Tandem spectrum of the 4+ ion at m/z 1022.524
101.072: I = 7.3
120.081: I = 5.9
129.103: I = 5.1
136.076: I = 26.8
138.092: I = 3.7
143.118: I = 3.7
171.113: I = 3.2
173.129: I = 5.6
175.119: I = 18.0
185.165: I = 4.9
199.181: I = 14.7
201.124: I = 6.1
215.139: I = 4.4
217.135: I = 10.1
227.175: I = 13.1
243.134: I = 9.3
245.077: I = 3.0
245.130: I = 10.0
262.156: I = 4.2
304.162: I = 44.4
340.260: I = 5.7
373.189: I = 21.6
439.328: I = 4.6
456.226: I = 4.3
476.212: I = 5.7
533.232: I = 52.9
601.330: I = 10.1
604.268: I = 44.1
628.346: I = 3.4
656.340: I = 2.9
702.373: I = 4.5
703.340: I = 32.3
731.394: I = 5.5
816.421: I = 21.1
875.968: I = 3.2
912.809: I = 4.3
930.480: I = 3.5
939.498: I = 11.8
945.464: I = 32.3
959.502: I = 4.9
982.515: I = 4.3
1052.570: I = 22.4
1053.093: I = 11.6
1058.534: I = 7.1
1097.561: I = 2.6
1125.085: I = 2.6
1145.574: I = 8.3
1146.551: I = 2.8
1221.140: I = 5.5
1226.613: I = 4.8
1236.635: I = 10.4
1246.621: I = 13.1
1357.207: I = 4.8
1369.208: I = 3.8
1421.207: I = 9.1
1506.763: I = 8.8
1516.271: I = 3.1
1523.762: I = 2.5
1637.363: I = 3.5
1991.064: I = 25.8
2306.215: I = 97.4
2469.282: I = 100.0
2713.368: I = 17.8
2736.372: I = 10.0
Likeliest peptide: IILVINEQEREHFQQLLSDYPFQTSIELVAGGDER (99%)
Modified residues: none
Calculated monoisotopic mass: 4086.0698 Da
Intensity explained: 78%
Backbone bonds with an ion: 18 of 34
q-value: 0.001
From protein: 2-C-methyl-D-erythritol 4-phosphate cytidylyltransferase (ispD, Q06755)
Fragment matches: 101.072: immonium Q, 120.081: immonium F, 136.076: immonium Y, 143.118: int(VA-CO), 171.113: int(VA), 173.129: int(LS-CO), 175.119: y1, 199.181: a2, 201.124: int(LS), 215.139: int(IE-CO), 217.135: int(PF-CO), 227.175: b2, 243.134: int(IE), 245.077: int(DE), 245.130: int(PF), 304.162: y2, 340.260: b3, 373.189: int(PFQ), 439.328: b4, 476.212: y4, 533.232: y5, 604.268: y6, 703.340: y7, 816.421: y8, 939.498: b15^2, 945.464: y9, 1145.574: y11, 1246.621: y12, 1357.207: b22^2, 1506.763: b25-NH3^2, 1991.064: b16, 2306.215: b19, 2469.282: b20

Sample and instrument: Taxon: Bacillus subtilis subsp. subtilis str. 168. Recorded for this sample: strain: 168. The enzyme used for digestion was trypsin. Measured on Q Exactive.